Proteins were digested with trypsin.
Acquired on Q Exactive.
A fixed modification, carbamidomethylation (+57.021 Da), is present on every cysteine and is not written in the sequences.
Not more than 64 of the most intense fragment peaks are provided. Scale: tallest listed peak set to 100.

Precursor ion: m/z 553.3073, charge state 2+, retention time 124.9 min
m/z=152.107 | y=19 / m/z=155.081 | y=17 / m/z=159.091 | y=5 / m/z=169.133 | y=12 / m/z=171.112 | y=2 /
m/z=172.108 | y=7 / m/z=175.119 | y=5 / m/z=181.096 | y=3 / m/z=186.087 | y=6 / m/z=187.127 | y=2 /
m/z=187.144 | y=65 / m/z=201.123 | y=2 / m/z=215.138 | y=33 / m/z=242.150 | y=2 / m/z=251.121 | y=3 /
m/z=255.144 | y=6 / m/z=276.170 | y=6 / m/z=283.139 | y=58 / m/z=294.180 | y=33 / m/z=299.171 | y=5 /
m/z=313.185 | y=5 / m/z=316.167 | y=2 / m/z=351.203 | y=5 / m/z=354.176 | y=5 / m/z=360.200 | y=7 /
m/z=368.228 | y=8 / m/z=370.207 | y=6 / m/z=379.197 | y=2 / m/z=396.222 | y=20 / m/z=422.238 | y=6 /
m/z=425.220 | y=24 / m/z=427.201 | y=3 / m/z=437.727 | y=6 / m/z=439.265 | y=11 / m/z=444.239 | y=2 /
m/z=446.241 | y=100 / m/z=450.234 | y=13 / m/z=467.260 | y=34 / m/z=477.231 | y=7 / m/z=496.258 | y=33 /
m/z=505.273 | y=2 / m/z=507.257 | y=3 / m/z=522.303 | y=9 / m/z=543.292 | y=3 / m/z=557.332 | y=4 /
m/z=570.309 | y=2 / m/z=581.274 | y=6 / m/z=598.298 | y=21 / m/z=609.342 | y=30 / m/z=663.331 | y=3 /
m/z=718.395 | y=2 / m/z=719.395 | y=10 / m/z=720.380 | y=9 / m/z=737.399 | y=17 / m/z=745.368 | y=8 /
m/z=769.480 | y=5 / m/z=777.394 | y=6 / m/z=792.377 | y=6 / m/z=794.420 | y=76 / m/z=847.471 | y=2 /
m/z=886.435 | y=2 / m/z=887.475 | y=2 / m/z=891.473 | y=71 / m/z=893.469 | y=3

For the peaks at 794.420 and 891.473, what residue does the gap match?
The gap equals 97.053 and corresponds to proline (P), which has a residue mass of 97.053.

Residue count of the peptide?
Length: 10 residues.

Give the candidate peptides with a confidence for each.
LTPGQLAMFK
Confidence in the match: 0.99
Other contenders: none

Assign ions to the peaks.
155.081	internal-PG
186.087	internal-GQ
187.144	a2
215.138	b2
242.150	internal-QL
276.170	y2-H2O
283.139	internal-PGQ
294.180	y2
299.171	internal-GQL
313.185	internal-QLA
316.167	internal-LAM
351.203	b4-H2O
370.207	internal-GQLA
396.222	internal-PGQL
425.220	y3
437.727	y8-NH3^2+
446.241	y8^2+
467.260	internal-PGQLA
496.258	y4
598.298	internal-PGQLAM
609.342	y5
720.380	y6-NH3
737.399	y6
777.394	y7-NH3
794.420	y7
891.473	y8